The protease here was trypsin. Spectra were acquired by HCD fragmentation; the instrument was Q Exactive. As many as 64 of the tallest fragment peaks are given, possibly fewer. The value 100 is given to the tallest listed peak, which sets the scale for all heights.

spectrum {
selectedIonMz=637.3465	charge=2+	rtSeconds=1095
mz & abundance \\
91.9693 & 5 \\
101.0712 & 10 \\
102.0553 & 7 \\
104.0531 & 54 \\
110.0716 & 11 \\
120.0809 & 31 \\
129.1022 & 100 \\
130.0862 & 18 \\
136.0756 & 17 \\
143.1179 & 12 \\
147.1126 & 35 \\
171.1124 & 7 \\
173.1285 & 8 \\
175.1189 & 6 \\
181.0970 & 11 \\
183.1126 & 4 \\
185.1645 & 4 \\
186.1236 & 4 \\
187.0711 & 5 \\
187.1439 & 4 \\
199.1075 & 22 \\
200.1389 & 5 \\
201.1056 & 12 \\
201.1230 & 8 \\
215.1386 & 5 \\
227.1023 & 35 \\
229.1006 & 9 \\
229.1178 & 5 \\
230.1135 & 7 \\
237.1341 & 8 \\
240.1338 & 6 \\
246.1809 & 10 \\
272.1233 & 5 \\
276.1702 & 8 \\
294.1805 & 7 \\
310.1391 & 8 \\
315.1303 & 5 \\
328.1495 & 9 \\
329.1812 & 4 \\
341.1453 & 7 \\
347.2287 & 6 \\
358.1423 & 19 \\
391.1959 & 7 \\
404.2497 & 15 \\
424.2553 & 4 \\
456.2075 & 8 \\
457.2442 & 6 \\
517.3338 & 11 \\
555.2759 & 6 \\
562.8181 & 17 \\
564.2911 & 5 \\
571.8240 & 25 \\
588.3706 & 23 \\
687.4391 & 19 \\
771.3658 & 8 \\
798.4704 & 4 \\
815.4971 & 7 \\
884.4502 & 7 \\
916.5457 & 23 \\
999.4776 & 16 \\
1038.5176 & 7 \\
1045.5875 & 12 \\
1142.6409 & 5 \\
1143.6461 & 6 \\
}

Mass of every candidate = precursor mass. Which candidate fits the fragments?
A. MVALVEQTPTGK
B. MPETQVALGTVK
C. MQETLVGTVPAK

B.

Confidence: high
Ions assigned: 147.1126 y(1); 246.1809 y(2); 347.2287 y(3); 404.2497 y(4); 517.3338 y(5); 588.3706 y(6); 687.4391 y(7); 815.4971 y(8); 916.5457 y(9); 1045.5875 y(10); 1142.6409 y(11); 571.8240 y(11) 2+; 229.1006 b(2); 358.1423 b(3); 129.1022 y(1)-H2O; 130.0862 y(1)-NH3; 798.4704 y(8)-NH3; 562.8181 y(11)-H2O 2+; 201.1056 a(2); 143.1179 VA-CO internal; 171.1124 VA internal; 173.1285 TV-CO internal; 183.1126 TV-H2O internal; 199.1075 PE-CO internal; 201.1230 TV internal; 227.1023 PE internal; 230.1135 TQ internal; 310.1391 PET-H2O internal; 328.1495 PET internal; 329.1812 TQV internal; 456.2075 PETQ internal; 555.2759 PETQV internal; 101.0712 Q immonium; 102.0553 E immonium; 104.0531 M immonium; 1143.6461 y(11) isotope
Likely interfering peptide: FKDLGEQYFK (2+), giving 276.1702 b(2); 294.1805 y(2); 391.1959 b(3); 457.2442 y(3); 771.3658 y(6); 884.4502 y(7); 999.4776 y(8)